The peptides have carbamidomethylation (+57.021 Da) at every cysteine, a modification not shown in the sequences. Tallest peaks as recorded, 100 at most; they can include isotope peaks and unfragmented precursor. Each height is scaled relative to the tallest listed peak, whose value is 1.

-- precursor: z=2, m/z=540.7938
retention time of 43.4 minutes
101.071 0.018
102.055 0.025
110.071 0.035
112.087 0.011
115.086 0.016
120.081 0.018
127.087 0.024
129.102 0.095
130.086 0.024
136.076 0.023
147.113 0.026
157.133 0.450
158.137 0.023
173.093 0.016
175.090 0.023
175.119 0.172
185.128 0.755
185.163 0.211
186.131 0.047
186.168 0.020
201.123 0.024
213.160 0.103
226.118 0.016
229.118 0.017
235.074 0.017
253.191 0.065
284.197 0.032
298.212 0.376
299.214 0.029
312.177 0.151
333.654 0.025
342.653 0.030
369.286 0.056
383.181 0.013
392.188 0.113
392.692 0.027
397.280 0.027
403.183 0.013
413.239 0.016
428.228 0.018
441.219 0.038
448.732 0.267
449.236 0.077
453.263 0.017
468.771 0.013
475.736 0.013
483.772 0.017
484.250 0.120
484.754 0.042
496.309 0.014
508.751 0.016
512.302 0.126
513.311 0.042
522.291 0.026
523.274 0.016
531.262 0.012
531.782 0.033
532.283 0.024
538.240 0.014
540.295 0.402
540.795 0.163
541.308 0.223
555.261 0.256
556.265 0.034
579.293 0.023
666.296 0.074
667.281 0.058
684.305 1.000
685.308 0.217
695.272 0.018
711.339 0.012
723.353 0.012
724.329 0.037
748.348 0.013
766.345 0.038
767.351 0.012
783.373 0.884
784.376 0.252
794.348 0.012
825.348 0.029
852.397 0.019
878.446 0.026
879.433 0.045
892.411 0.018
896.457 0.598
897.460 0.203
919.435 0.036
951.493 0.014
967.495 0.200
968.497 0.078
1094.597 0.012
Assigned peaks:
175.119 → y1 +R
312.177 → y2 +H
441.219 → y3 +E
555.261 → y4 +N
684.305 → y5 +E
342.653 → y5²⁺
783.373 → y6 +V
392.188 → y6²⁺
896.457 → y7 +L
448.732 → y7²⁺
967.495 → y8 +A
484.250 → y8²⁺
185.128 → b2 +LA
298.212 → b3 +L
397.280 → b4 +V
538.240 → y4-NH3
666.296 → y5-H2O
667.281 → y5-NH3
333.654 → y5-H2O²⁺
766.345 → y6-NH3
383.181 → y6-H2O²⁺
878.446 → y7-H2O
879.433 → y7-NH3
475.736 → y8-NH3²⁺
157.133 → a2
369.286 → a4
531.782 → precursor-H2O²⁺
540.795 → precursor²⁺
185.163 → internal LV-CO
201.123 → internal VE-CO
213.160 → internal LV
229.118 → internal VE
284.197 → internal ALV
413.239 → internal ALVE
102.055 → immonium E
110.071 → immonium H
112.087 → immonium R-NH3
158.137 → a2 iso1
186.131 → b2 iso1
186.168 → internal LV-CO iso1
299.214 → b3 iso1
392.692 → y6²⁺ iso1
449.236 → y7²⁺ iso1
484.754 → y8²⁺ iso1
532.283 → precursor-H2O²⁺ iso1
556.265 → y4 iso1
685.308 → y5 iso1
767.351 → y6-NH3 iso1
784.376 → y6 iso1
897.460 → y7 iso1
968.497 → y8 iso1
Possible peptides:
- LALVENEHR | almost certain
Mods: none
Theoretical neutral mass: 1079.5724 Da
Precursor error: +0.6 ppm
Backbone bonds with an ion: 8 of 8
Observed mass: 1079.573 Da
Order taken from the database: none

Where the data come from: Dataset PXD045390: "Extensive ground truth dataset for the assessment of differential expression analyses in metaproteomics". The digesting enzyme was trypsin. These are HCD spectra acquired on Orbitrap Exploris 480.